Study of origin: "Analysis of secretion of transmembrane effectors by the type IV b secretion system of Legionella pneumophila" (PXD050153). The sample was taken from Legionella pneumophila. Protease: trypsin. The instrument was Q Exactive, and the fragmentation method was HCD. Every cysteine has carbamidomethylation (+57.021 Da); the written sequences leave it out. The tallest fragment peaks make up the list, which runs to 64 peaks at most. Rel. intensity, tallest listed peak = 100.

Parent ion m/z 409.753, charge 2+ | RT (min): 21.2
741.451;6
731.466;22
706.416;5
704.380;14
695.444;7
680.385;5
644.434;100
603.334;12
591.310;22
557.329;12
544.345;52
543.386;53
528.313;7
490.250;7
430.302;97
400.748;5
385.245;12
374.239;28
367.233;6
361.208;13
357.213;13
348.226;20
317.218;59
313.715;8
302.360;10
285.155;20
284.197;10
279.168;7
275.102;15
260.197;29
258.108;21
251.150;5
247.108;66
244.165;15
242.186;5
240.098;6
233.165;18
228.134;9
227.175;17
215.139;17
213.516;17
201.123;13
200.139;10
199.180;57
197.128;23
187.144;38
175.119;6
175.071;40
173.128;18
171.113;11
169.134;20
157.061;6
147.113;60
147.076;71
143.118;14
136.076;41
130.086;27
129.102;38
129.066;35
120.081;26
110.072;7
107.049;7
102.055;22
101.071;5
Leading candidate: SSTIIGLK
ID confidence: high, 99%
Modifications: none; Formula: C36H67N9O12; Calculated monoisotopic mass: 817.4909 Da; Share of listed intensity explained: 57%; Backbone bonds with an ion: 7 of 7; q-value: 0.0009; Termini: one end was not made by the enzyme
Fragment matches:
mz,ion
129.102,y1-H2O
130.086,y1-NH3
143.118,int IG-CO
147.076,a2
147.113,y1
157.061,b2-H2O
171.113,int IG
175.071,b2
187.144,int TI-CO
197.128,int TI-H2O
199.180,int II-CO
215.139,int TI
227.175,int II
242.186,y2-H2O
258.108,b3-H2O
260.197,y2
284.197,int IIG
313.715,y6-H2O^2
317.218,y3
385.245,int TIIG
400.748,parent-H2O^2
430.302,y4
543.386,y5
644.434,y6
731.466,y7